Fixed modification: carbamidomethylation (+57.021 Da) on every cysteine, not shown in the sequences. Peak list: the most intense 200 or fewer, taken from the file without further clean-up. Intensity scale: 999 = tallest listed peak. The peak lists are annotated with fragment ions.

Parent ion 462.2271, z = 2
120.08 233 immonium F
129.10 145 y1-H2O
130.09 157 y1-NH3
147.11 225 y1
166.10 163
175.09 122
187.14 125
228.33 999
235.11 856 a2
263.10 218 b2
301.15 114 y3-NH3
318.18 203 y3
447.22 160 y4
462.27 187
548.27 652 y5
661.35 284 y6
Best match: DFITENGK
ID confidence: almost certain
Formula: C40H62N10O15; Explained intensity: 67%; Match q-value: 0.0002; Protein: Small ribosomal subunit protein bS18 (rpsR, A0AAX2J4Q3); Order taken from the database: D1-F2, N6-G7

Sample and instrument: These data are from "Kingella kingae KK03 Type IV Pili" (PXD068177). Sample species: Kingella kingae PYKK081. The sample: strain: KK03; genotype: wild type; material: purified type IV pili; medium: chocolate agar. Enzyme: trypsin. Acquisition instrument: Orbitrap Exploris 480.